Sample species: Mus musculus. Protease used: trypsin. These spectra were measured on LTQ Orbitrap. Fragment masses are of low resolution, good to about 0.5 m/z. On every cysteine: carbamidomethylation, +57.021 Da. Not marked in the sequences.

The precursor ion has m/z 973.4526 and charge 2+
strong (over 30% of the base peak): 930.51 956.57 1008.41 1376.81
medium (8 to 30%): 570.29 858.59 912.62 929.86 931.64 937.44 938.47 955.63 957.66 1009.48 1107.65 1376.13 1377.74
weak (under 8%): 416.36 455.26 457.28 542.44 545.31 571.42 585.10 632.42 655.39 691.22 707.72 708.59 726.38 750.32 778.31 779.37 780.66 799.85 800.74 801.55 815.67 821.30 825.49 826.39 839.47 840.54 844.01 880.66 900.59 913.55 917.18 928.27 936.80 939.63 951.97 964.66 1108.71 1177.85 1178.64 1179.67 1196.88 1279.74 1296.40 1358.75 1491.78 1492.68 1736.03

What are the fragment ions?
m/z 545.31: y4
m/z 632.42: y5 +S
m/z 779.37: y6 +F
m/z 937.44: y8 +GT
m/z 1008.41: y9 +A
m/z 1107.65: y10 +V
m/z 1178.64: y11 +A
m/z 1279.74: y12 +T
m/z 1376.81: y13 +P
m/z 1491.78: y14 +D
m/z 917.18: y17 2+ +PDE
m/z 455.26: b4
m/z 570.29: b5 +D
m/z 839.47: b8 +PTA
m/z 1358.75: y13-H2O
m/z 750.32: b7-H2O
m/z 821.30: b8-H2O
m/z 542.44: a5
m/z 964.66: precursor-H2O 2+
m/z 571.42: b5 13C
m/z 1108.71: y10 13C
m/z 1377.74: y13 13C
m/z 1492.68: y14 13C

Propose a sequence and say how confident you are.
LPDEDPTAVAGTFSCTMK[Label:13C(6)]
P(correct): 99%

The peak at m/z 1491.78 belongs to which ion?
Ion y14 is the peak at m/z 1491.78: the last 14 residues (DPTAVAGTFSCTMK), charge 1+.

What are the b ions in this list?
b4, b5 and b8.

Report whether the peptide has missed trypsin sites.
No missed sites.

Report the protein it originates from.
Coatomer subunit gamma-2 (Copg2, Q9QXK3), residues 709 to 726.